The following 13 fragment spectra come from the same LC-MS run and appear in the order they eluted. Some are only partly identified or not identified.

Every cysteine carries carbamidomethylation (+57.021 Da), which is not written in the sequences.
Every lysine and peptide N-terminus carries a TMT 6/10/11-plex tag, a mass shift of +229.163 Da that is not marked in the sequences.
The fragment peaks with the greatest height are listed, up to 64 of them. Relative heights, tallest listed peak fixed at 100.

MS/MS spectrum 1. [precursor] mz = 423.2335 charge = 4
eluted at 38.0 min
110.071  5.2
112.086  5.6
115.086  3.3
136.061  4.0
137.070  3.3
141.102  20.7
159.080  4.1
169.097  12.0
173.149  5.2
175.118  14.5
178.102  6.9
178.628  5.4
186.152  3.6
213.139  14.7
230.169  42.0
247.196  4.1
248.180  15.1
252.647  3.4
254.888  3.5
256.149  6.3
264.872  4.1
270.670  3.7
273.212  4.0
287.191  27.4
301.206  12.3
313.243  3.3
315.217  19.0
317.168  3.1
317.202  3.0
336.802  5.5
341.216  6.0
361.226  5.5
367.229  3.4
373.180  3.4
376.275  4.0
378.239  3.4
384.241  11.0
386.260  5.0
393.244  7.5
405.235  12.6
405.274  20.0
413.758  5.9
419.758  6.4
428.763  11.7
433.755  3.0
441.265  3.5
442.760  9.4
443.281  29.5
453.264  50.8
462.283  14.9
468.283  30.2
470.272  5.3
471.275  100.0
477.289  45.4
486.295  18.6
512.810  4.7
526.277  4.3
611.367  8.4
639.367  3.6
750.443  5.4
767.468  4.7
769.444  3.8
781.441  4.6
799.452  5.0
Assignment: GPSPAPASS[Phospho]PKR (0.75) or GPSPAPAS[Phospho]SPKR (0.25)
The fragments leave the site open.
Source protein: Splicing factor, arginine/serine-rich 19 (SCAF1, Q9H7N4)
Organism: Homo sapiens
Ion assignments (top candidate):
175.118: y1
315.217: y3^2+
526.277: y7^2+
287.191: b1
384.241: b2
471.275: b3
639.367: b5
393.244: y5-H3PO4^2+
428.763: y6-H3PO4^2+
477.289: y7-H3PO4^2+
512.810: y8-H3PO4^2+
453.264: b3-H2O
443.281: a3
611.367: a5
141.102: internal-PA-CO
169.097: internal-PA
112.086: immonium R-NH3
230.169: cleaved tag

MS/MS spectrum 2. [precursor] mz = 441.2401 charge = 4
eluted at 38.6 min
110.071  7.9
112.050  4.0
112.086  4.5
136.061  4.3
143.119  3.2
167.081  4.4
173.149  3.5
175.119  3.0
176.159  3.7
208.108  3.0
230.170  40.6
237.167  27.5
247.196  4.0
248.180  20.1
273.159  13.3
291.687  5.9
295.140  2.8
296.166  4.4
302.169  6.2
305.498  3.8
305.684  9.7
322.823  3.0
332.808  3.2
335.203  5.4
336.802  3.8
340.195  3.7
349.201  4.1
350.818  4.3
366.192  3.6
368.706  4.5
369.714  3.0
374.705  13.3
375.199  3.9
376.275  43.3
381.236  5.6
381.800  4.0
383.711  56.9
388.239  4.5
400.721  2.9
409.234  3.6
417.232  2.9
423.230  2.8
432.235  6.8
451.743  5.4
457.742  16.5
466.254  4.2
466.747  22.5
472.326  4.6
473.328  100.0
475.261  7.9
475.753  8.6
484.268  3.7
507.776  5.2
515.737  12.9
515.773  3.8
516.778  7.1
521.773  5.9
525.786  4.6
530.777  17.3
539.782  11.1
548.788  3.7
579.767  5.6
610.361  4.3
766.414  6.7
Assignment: RSHSS[Phospho]PSQIPK (0.75) or RSHS[Phospho]SPSQIPK (0.20)
The fragments leave the site open.
Source protein: Inactive tyrosine-protein kinase PEAK1 (PEAK1, Q9H792)
Organism: Homo sapiens
Ion assignments (top candidate):
376.275: y1
473.328: y2
237.167: y2^2+
610.361: b3
305.684: b3^2+
349.201: b4^2+
340.195: b4-H2O^2+
766.414: b5-H3PO4
383.711: b5-H3PO4^2+
432.235: b6-H3PO4^2+
475.753: b7-H3PO4^2+
515.737: b7-H2O^2+
539.782: b8-H3PO4^2+
579.767: b8-H2O^2+
110.071: immonium H
112.086: immonium R-NH3
230.170: cleaved tag

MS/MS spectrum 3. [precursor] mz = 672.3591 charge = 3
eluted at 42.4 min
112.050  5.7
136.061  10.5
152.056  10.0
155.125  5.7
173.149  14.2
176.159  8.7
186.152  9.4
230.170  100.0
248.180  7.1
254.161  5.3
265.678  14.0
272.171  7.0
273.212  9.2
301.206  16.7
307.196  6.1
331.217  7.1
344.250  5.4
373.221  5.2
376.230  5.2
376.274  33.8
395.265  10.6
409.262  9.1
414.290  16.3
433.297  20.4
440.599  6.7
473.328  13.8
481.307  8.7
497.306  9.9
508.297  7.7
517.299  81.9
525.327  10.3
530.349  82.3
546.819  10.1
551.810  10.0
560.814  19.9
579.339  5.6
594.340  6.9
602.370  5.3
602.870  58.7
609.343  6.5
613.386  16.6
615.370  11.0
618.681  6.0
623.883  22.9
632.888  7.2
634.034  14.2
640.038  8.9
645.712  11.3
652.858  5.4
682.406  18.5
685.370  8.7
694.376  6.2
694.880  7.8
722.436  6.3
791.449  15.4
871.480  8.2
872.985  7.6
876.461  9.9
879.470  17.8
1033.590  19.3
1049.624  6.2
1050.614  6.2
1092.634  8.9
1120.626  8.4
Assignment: TKETDSPST[Phospho]PGK (0.99)
Source protein: Retinoic acid-induced protein 1 (RAI1, Q7Z5J4)
Organism: Homo sapiens
Order not shown by the fragments: K2-E3, T4-D5
Ion assignments:
376.274: y1
433.297: y2
530.349: y3
265.678: y3^2+
331.217: b1
409.262: b3^2+
1033.590: b5
517.299: b5^2+
1120.626: b6
560.814: b6^2+
609.343: b7^2+
652.858: b8^2+
613.386: y4-H3PO4
307.196: y4-H3PO4^2+
508.297: b5-H2O^2+
551.810: b6-H2O^2+
694.376: b9-H3PO4^2+
1092.634: a6
230.170: cleaved tag
694.880: b9-H3PO4^2+ isotope

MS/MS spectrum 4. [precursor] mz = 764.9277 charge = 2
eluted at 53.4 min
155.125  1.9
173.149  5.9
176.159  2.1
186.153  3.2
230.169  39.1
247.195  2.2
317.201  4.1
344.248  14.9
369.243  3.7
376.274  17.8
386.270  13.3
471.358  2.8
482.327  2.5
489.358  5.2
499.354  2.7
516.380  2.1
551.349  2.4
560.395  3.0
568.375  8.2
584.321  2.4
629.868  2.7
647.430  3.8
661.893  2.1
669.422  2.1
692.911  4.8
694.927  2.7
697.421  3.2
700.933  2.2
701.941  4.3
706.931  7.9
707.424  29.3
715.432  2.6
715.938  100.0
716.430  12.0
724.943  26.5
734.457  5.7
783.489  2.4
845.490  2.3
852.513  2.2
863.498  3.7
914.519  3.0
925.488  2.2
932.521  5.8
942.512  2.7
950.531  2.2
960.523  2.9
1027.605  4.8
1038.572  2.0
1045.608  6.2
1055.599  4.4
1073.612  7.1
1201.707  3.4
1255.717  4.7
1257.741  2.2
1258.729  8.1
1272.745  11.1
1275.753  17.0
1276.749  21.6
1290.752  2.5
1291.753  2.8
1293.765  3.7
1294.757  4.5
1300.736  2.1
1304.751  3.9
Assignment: RLS[Phospho]ESSALK (0.95)
Source protein: ATPase WRNIP1 (WRNIP1, Q96S55)
Organism: Homo sapiens
Order not shown by the fragments: none
Ion assignments:
376.274: y1
489.358: y2
560.395: y3
647.430: y4
734.457: y5
863.498: y6
386.270: b1
499.354: b2
845.490: y6-H2O
932.521: y7-H3PO4
1045.608: y8-H3PO4
482.327: b2-NH3
568.375: b3-H3PO4
697.421: b4-H3PO4
942.512: b7-H3PO4
1055.599: b8-H3PO4
471.358: a2
715.938: prec-H3PO4^2+
230.169: cleaved tag

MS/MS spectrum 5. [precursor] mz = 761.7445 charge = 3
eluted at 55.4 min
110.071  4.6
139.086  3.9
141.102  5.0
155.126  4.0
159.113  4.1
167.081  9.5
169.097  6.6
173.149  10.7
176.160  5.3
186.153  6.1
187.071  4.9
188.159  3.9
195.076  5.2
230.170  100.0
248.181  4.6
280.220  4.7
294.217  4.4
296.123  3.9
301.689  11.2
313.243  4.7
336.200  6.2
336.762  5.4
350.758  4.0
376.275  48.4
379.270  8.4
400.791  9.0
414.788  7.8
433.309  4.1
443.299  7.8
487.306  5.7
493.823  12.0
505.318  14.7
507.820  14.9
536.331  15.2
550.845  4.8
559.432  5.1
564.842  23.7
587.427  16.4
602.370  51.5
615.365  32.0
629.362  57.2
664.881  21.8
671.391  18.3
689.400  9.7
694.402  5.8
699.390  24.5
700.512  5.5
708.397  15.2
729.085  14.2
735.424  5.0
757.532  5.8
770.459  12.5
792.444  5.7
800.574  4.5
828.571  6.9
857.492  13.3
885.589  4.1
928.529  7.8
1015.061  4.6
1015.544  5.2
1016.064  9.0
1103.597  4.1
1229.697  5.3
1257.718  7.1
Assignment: KLGAGEGGEASVS[Phospho]PEK (0.98)
Source protein: Treacle protein (TCOF1, Q13428)
Organism: Homo sapiens
Order not shown by the fragments: V12-S13
Ion assignments:
376.275: y1
505.318: y2
602.370: y3
301.689: y3^2+
587.427: b1
294.217: b1^2+
700.512: b2
350.758: b2^2+
757.532: b3
379.270: b3^2+
828.571: b4
414.788: b4^2+
885.589: b5
443.299: b5^2+
507.820: b6^2+
536.331: b7^2+
564.842: b8^2+
1257.718: b9
629.362: b9^2+
664.881: b10^2+
708.397: b11^2+
487.306: y2-H2O
671.391: y4-H3PO4
336.200: y4-H3PO4^2+
770.459: y5-H3PO4
857.492: y6-H3PO4
928.529: y7-H3PO4
699.390: b11-H2O^2+
792.444: b13-H3PO4^2+
559.432: a1
800.574: a4
729.085: prec-H3PO4^3+
187.071: internal-GE
230.170: cleaved tag

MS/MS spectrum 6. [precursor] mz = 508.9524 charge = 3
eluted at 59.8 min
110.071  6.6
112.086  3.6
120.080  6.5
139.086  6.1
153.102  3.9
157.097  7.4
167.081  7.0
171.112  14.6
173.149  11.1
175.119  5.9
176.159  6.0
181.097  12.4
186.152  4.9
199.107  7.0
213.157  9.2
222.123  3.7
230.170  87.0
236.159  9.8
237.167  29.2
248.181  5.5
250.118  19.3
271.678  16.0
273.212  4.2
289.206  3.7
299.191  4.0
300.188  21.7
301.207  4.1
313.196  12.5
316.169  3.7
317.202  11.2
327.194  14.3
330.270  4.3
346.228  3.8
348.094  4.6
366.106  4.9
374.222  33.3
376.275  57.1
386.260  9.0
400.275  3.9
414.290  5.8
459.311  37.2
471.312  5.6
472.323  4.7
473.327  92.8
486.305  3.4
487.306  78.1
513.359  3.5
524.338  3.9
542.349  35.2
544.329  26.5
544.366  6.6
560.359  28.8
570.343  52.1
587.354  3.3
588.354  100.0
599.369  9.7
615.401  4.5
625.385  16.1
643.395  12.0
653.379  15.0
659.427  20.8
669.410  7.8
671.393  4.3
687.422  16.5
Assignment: SGLTVPTS[Phospho]PK (0.85) or SGLTVPT[Phospho]SPK (0.10)
The fragments leave the site open.
Source protein: Programmed cell death protein 4 (PDCD4, Q53EL6)
Organism: Homo sapiens
Order not shown by the fragments: P6-S8
Ion assignments (top candidate):
376.275: y1
473.327: y2
237.167: y2^2+
317.202: b1
374.222: b2
487.306: b3
588.354: b4
687.422: b5
542.349: y3-H3PO4
271.678: y3-H3PO4^2+
643.395: y4-H3PO4
570.343: b4-H2O
669.410: b5-H2O
289.206: a1
346.228: a2
459.311: a3
560.359: a4
659.427: a5
171.112: internal-GL
181.097: internal-PT-H2O
199.107: internal-PT
348.094: internal-PTS[Phospho]-H2O
366.106: internal-PTS[Phospho]
230.170: cleaved tag

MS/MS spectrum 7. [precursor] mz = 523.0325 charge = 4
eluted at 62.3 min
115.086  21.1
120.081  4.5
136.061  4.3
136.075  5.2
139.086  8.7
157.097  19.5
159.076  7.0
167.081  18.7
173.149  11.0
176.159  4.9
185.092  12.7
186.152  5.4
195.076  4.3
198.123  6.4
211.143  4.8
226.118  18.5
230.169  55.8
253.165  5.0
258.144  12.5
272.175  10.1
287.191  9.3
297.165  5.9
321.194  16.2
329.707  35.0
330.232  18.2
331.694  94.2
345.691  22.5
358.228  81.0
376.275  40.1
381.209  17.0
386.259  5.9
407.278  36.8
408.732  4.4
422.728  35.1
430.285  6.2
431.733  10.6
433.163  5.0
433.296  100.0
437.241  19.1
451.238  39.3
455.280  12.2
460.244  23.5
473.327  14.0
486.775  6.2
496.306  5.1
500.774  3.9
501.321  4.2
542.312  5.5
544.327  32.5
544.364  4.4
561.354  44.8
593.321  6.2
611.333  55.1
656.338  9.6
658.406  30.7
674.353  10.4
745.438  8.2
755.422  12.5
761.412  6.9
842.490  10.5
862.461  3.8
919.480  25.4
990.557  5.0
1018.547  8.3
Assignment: GAPSS[Phospho]PATGVLPSPQGK (0.95)
Source protein: Nucleoporin NUP188 (NUP188, Q5SRE5)
Organism: Homo sapiens
Order not shown by the fragments: S5-L11
Ion assignments:
376.275: y1
433.296: y2
561.354: y3
658.406: y4
329.707: y4^2+
745.438: y5
842.490: y6
287.191: b1
358.228: b2
455.280: b3
542.312: b4
544.327: y3-NH3
321.194: y4-NH3^2+
611.333: b5-H3PO4
330.232: a2
157.097: internal-GV
159.076: internal-TG
167.081: internal-PS-H2O
185.092: internal-PS
198.123: internal-PQ-CO
211.143: internal-LP
226.118: internal-PQ
258.144: internal-TGV
230.169: cleaved tag

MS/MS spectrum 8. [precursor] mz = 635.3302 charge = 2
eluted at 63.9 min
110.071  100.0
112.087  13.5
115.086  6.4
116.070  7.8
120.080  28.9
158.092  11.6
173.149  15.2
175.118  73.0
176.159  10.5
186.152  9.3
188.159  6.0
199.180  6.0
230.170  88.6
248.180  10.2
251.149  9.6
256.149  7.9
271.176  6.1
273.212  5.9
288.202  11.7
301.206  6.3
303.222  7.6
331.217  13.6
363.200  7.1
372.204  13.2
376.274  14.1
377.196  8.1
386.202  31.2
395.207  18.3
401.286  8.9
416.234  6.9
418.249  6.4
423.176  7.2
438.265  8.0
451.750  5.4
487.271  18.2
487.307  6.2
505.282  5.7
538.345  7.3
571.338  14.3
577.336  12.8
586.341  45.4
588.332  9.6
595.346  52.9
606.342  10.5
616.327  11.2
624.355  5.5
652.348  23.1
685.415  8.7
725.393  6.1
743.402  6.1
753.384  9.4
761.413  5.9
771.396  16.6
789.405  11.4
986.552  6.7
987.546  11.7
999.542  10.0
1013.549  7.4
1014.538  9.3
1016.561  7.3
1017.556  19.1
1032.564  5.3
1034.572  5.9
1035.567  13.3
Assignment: TSS[Phospho]FHLLR (0.95)
Source protein: Proline-rich protein 12 (PRR12, Q9ULL5)
Organism: Homo sapiens
Order not shown by the fragments: none
Ion assignments:
175.118: y1
288.202: y2
401.286: y3
538.345: y4
685.415: y5
331.217: b1
418.249: b2
158.092: y1-NH3
271.176: y2-NH3
487.271: b3-H3PO4
771.396: b5-H3PO4
386.202: b5-H3PO4^2+
303.222: a1
586.341: prec-H3PO4^2+
251.149: internal-HL
110.071: immonium H
112.087: immonium R-NH3
120.080: immonium F
230.170: cleaved tag

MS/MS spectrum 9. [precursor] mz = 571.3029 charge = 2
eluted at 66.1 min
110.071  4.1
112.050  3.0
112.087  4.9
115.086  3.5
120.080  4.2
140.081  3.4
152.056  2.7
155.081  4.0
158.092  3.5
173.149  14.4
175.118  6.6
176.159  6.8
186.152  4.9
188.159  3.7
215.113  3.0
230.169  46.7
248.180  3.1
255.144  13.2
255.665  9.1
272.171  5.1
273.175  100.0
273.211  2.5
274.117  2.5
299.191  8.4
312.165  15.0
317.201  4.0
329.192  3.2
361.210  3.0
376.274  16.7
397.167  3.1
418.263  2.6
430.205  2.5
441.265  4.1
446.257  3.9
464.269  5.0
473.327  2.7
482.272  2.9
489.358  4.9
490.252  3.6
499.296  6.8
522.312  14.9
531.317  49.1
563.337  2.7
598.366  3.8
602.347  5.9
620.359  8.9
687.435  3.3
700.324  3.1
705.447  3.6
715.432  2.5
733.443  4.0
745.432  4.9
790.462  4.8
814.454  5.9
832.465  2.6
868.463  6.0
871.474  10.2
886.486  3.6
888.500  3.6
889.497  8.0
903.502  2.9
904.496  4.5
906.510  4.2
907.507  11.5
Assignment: S[Phospho]FVGLGPR (0.99)
Source protein: Nuclear factor 1 C-type (NFIC, P08651)
Organism: Homo sapiens
Order not shown by the fragments: none
Ion assignments:
175.118: y1
272.171: y2
329.192: y3
499.296: y5
598.366: y6
745.432: y7
397.167: b1
700.324: b4
158.092: y1-NH3
255.144: y2-NH3
312.165: y3-NH3
482.272: y5-NH3
446.257: b2-H3PO4
602.347: b4-H3PO4
715.432: b5-H3PO4
522.312: prec-H3PO4^2+
112.087: immonium R-NH3
120.080: immonium F
230.169: cleaved tag

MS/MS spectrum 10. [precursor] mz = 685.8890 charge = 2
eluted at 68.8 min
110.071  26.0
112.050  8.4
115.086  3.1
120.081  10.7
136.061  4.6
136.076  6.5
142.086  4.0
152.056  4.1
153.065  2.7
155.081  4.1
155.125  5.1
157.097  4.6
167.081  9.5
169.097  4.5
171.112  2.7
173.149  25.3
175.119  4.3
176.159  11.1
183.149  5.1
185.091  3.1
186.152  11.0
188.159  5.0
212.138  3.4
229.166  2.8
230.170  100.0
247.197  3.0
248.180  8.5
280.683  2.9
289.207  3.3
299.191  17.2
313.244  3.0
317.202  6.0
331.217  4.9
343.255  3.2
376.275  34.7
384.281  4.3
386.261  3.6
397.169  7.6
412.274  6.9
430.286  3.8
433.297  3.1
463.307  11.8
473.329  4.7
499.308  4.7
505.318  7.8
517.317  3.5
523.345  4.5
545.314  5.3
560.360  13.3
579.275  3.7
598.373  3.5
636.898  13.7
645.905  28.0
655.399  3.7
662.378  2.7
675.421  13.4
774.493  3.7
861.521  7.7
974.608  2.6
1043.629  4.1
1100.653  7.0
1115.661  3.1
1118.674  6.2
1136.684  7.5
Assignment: S[Phospho]LSVGLEK (0.99)
Source protein: Centrobin (CNTROB, Q8N137)
Organism: Homo sapiens
Order not shown by the fragments: G5-L6
Ion assignments:
376.275: y1
505.318: y2
675.421: y4
774.493: y5
861.521: y6
974.608: y7
397.169: b1
412.274: b2-H3PO4
499.308: b3-H3PO4
579.275: b3-H2O
598.373: b4-H3PO4
655.399: b5-H3PO4
636.898: prec-H3PO4^2+
230.170: cleaved tag

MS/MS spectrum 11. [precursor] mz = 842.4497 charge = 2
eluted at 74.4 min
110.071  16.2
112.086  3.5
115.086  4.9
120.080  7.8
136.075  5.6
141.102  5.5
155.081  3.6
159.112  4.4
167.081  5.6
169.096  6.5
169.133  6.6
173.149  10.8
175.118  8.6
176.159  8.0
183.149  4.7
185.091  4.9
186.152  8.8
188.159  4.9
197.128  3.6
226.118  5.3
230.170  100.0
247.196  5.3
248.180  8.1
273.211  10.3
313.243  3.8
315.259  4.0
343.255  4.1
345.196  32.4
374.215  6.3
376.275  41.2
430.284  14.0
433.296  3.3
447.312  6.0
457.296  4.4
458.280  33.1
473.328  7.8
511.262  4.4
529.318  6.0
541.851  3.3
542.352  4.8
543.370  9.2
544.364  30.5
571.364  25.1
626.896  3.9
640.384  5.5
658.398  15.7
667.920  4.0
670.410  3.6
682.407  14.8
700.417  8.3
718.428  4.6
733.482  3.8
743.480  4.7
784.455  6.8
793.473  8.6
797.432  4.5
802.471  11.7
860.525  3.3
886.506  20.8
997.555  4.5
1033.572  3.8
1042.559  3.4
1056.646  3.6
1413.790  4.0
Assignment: DLISLDSS[Phospho]PAK (0.80) or DLISLDS[Phospho]SPAK (0.20)
The fragments leave the site open.
Source protein: Transcription factor SOX-13 (SOX13, Q9UN79)
Organism: Homo sapiens
Ion assignments (top candidate):
376.275: y1
447.312: y2
544.364: y3
345.196: b1
458.280: b2
571.364: b3
658.398: b4
886.506: b6
700.417: y5-H3PO4
640.384: b4-H2O
1042.559: b8-H3PO4
430.284: a2
543.370: a3
230.170: cleaved tag

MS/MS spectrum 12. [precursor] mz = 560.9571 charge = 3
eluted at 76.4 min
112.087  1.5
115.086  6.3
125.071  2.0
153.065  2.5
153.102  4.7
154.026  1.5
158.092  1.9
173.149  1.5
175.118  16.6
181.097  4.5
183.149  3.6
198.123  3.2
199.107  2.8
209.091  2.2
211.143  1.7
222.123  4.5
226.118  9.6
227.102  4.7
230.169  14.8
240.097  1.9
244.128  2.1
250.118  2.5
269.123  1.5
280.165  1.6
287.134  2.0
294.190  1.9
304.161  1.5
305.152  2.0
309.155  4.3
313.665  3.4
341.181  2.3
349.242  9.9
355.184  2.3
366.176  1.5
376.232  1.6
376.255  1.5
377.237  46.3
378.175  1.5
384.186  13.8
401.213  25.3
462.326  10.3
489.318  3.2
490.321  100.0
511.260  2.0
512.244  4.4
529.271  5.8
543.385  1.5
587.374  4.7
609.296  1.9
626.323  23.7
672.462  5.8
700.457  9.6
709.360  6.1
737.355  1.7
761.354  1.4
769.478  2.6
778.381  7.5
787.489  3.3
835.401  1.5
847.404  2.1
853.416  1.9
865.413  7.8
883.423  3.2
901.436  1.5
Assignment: FLPISST[Phospho]PQPER (0.95)
Source protein: Protein spire homolog 1 (SPIRE1, Q08AE8)
Organism: Homo sapiens
Order not shown by the fragments: S6-T7
Ion assignments:
175.118: y1
304.161: y2
401.213: y3
529.271: y4
626.323: y5
313.665: y5^2+
377.237: b1
490.321: b2
587.374: b3
700.457: b4
787.489: b5
158.092: y1-NH3
287.134: y2-NH3
384.186: y3-NH3
511.260: y4-H2O
512.244: y4-NH3
609.296: y5-NH3
305.152: y5-NH3^2+
709.360: y6-H3PO4
355.184: y6-H3PO4^2+
883.423: y8-H3PO4
769.478: b5-H2O
349.242: a1
462.326: a2
672.462: a4
183.149: internal-LP-CO
198.123: internal-PQ-CO
199.107: internal-PE-CO
209.091: internal-PE-H2O
211.143: internal-LP
226.118: internal-PQ
227.102: internal-PE
112.087: immonium R-NH3
230.169: cleaved tag

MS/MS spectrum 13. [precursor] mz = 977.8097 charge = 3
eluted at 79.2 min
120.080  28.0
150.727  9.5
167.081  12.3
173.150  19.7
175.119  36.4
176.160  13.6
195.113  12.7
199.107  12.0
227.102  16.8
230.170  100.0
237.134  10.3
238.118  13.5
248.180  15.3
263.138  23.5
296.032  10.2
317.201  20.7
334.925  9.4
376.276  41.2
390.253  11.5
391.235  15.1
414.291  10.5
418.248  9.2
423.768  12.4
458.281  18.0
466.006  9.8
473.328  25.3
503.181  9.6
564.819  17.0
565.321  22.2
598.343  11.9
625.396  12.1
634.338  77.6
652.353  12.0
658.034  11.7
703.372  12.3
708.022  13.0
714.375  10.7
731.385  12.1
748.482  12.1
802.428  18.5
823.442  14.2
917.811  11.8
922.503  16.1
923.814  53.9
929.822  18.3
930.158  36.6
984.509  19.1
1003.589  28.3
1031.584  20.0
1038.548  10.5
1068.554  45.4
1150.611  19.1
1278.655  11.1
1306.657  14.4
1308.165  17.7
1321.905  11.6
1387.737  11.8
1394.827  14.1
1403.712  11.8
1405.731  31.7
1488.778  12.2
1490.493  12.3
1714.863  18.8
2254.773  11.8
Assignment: STFS[Phospho]PAPRPEM[Oxidation]PGTVEVESTFLAR (0.90)
Source protein: PHD finger protein 3 (PHF3, Q92576)
Organism: Homo sapiens
Order not shown by the fragments: S4-M11, P12-T14, V15-E16, E18-A23
Ion assignments:
175.119: y1
823.442: y7
922.503: y8
1150.611: y10
1405.731: y13
703.372: y13^2+
317.201: b1
418.248: b2
565.321: b3
1387.737: y13-H2O
1488.778: y14-CH4SO
1714.863: y16-CH4SO
634.338: b4-H3PO4
731.385: b5-H3PO4
802.428: b6-H3PO4
390.253: a2
120.080: immonium F
230.170: cleaved tag

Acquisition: Sampled organism(s): Homo sapiens. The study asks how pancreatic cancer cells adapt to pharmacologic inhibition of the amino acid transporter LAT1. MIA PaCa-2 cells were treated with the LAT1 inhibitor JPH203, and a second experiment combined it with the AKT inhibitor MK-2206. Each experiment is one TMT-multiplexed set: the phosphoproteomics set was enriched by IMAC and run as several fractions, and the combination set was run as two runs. Cell lysates digested, labelled with tandem mass tags, phosphopeptides enriched by immobilized metal affinity chromatography (stepwise elution fractions); LC-MS/MS on a Q Exactive with MS2-based TMT quantitation. Proteins were cut into peptides with trypsin. Mass spectrometer used: Q Exactive.